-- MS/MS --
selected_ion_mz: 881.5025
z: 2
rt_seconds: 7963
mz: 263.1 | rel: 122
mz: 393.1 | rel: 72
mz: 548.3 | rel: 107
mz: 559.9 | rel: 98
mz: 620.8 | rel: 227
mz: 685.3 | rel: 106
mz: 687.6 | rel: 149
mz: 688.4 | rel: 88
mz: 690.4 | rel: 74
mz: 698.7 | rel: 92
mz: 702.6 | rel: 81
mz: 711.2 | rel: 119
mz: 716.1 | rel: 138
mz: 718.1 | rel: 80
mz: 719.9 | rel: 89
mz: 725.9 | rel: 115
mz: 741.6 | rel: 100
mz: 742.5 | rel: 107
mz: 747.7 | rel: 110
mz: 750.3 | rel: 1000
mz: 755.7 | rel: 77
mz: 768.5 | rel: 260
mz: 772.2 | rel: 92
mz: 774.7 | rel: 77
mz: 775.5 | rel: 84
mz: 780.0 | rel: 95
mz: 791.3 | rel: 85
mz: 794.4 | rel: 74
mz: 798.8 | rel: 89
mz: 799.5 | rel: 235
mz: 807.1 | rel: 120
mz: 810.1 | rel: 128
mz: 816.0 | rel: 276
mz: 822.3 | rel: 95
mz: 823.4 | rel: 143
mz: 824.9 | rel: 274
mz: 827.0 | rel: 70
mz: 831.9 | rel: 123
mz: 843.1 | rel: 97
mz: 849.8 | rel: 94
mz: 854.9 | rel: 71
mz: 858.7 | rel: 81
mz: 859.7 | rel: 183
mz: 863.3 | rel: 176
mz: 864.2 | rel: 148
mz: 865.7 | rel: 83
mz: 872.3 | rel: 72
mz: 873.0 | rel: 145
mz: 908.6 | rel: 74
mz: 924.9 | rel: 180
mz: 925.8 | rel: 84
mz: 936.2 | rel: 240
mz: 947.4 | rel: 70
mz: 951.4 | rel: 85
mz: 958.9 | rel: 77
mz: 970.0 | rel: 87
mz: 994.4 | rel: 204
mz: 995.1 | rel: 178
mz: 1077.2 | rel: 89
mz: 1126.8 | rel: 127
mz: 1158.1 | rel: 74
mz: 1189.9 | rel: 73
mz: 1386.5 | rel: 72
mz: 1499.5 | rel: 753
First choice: (tmt)-INIDPLVTYQLPF 40%; or something else 60%
Observed mass: 1760.990 Da
Fragment ions:
- y6-H2O, 750.3
- b11, 1499.5
- y6, 768.5
- b7, 994.4
- y2, 263.1
- b4, 685.3
- b10, 1386.5
- prec-H2O(2+), 872.3

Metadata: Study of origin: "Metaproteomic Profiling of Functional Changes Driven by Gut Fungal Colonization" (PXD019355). Species of origin: Mus musculus. Gnotobiotic mice were colonized with a bacterial consortium, a fungal consortium, both, or kept germ-free to study how gut fungi change the host proteome. Jejunal tissue was analysed with TMT 6-plex labelling, with several samples mixed in each run. Jejunal tissue lysed by bead-beating, trypsin digested, TMT 6-plex labelled, C18 nanoLC 120 min gradient, Orbitrap Fusion Lumos with MS2 and MS3 (SPS) acquisition. Conditions of this sample: material: jejunal tissue. Proteolysis: trypsin. These are CID spectra acquired on Orbitrap Fusion Lumos. Fragment tolerance: 0.5 m/z.